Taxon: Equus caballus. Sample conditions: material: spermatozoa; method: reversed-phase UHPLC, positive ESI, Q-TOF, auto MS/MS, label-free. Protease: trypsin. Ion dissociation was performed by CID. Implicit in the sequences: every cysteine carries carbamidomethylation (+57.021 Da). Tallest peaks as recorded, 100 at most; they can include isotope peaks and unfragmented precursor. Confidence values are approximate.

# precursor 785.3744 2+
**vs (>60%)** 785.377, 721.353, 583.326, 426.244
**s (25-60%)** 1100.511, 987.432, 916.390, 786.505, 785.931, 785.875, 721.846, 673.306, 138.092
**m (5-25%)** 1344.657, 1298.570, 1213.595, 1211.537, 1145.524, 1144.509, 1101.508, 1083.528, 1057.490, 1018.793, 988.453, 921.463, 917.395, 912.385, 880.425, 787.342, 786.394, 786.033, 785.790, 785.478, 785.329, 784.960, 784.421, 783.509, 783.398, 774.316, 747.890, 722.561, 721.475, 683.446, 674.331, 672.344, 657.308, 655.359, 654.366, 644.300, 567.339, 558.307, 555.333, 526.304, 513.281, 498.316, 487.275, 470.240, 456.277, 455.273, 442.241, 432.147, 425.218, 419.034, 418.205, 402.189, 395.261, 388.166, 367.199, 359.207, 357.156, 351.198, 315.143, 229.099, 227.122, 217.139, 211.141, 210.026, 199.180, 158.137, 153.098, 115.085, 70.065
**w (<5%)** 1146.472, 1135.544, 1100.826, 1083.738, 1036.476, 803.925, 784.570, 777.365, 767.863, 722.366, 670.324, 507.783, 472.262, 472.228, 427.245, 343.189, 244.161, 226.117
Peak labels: 70.065 (immonium P); 226.117 (b3); 229.099 (PM internal); 357.156 (b4); 426.244 (y4); 427.245 (y4+i); 470.240 (b5); 513.281 (y5); 526.304 (PMLLA internal); 555.333 (a6); 583.326 (b6); 654.366 (b7); 673.306 (y6); 721.353 (y13^2); 783.398 (b8); 785.377 (p^2); 785.875 (p^2+i); 787.342 (y7); 880.425 (b9-NH3); 916.390 (y8); 917.395 (y8+i); 987.432 (y9); 1057.490 (b10); 1100.511 (y10); 1101.508 (y10+i); 1144.509 (b11); 1213.595 (y11); 1298.570 (b13); 1344.657 (y12)
Ranking:
1) GAPMLLAENCSPGPR (almost certain, 99%)
Mods: only the fixed ones
Molecular formula: C65H108N20O21S2
Calculated monoisotopic mass: 1568.7439 Da
Precursor mass error: -6.2 ppm
Cleavages seen: 11 of 14
Source protein: Ciliary microtubule associated protein 1A (CIMAP1A, F7E390)
Residues: 55-69
Species: Equus caballus